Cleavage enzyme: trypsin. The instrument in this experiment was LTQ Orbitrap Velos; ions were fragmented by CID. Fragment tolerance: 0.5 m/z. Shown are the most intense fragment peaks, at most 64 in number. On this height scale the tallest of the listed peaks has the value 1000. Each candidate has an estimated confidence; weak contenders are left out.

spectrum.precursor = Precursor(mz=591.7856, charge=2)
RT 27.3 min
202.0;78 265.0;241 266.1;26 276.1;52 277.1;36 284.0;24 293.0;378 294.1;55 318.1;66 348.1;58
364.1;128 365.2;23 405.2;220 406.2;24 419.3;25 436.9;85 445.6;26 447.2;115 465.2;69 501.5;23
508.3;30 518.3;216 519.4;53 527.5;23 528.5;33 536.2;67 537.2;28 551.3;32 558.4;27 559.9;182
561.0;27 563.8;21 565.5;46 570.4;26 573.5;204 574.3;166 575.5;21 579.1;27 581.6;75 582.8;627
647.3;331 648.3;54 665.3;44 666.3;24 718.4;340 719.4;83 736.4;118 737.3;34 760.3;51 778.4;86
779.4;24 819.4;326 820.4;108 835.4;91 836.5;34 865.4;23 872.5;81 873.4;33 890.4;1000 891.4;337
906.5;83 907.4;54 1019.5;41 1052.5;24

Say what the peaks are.
890.4 is y10; 582.8 is p-H2O^2; 293.0 is b2; 718.4 is y8; 891.4 is y10+i; 647.3 is y7; 819.4 is y9; 265.0 is a2; 405.2 is y5; 518.3 is y6; 364.1 is b3; 447.2 is b4-H2O; 820.4 is y9+i; 778.4 is b7; 436.9 is y10-H2O^2; 719.4 is y8+i; 872.5 is y10-H2O; 465.2 is b4; 536.2 is b5; 318.1 is y4; 648.3 is y7+i; 519.4 is y6+i; 760.3 is b7-H2O; 665.3 is b6; 1019.5 is y11; 508.3 is a5; 537.2 is b5+i; 406.2 is y5+i; 666.3 is b6+i; 779.4 is b7+i; 365.2 is b3+i; 865.4 is b8

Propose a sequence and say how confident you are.
YEATAEISGGGK
Posterior probability: 99%
Alternative assignments: none found

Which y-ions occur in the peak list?
y4, y5, y6, y7, y8, y9, y10 and y11.